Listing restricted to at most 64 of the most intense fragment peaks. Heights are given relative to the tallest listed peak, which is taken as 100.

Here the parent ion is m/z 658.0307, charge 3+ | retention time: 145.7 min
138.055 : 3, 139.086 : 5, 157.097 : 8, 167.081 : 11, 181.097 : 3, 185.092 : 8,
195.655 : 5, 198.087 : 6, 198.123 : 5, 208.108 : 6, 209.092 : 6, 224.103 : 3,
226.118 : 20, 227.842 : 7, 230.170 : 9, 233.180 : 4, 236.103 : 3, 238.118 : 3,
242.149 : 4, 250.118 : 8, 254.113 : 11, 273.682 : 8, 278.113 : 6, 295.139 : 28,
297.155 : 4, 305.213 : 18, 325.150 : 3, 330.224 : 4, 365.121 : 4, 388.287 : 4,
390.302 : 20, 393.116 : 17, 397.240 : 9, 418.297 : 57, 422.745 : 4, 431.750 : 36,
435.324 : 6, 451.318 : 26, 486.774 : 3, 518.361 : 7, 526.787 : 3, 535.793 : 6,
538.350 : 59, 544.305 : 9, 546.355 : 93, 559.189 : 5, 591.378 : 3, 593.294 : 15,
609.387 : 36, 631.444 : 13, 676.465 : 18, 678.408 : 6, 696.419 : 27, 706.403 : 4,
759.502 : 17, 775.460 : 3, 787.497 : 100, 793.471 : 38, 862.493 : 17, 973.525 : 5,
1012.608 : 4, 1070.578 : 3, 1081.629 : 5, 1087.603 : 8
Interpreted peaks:
mz,ion
451.318,y1 +K(tmtpro)
538.350,y2 +S
609.387,y3 +A
696.419,y4 +S
793.471,y5 +P
397.240,y5^2+
593.294,y8^2+ +PQS(ph)
418.297,b1 +(tmtpro)-I
546.355,b2 +Q
787.497,b4 +LQ
1012.608,b6 +PQ
591.378,y3-H2O
678.408,y4-H2O
775.460,y5-H2O
862.493,y6-H3PO4
431.750,y6-H3PO4^2+
1087.603,y8-H3PO4
544.305,y8-H3PO4^2+
1081.629,b7-H3PO4
390.302,a1
518.361,a2
631.444,a3
759.502,a4
157.097,PS-CO internal
167.081,PS-H2O internal
185.092,PS internal
198.123,QP-CO internal
226.118,QP internal
242.149,QL internal
393.116,PQS(ph) internal
305.213,whole tag
Call: (tmtpro)-IQLQPQS(ph)PSASK(tmtpro)
Est. probability: 99%
Molecular formula: C71[13C]14H145N18[15N]4O28P; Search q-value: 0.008; Protein match: Protocadherin-1 (PCDH1, Q08174); Location: 978-989; Neutral mass: 1971.070 Da; Specificity: one end was not made by the enzyme

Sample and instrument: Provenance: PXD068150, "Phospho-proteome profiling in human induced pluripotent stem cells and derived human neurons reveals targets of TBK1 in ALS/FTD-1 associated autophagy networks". Origin (species): Homo sapiens. The study identifies TBK1 phosphorylation targets linked to ALS/FTD by comparing isogenic induced pluripotent stem cell lines with different TBK1 genotypes, both as proliferating stem cells and as induced excitatory neurons. Samples were multiplexed with TMTpro 18-plex labels and analysed by phosphoproteomics normalised to protein abundance. Cleavage enzyme: trypsin. Fragmentation mode: HCD.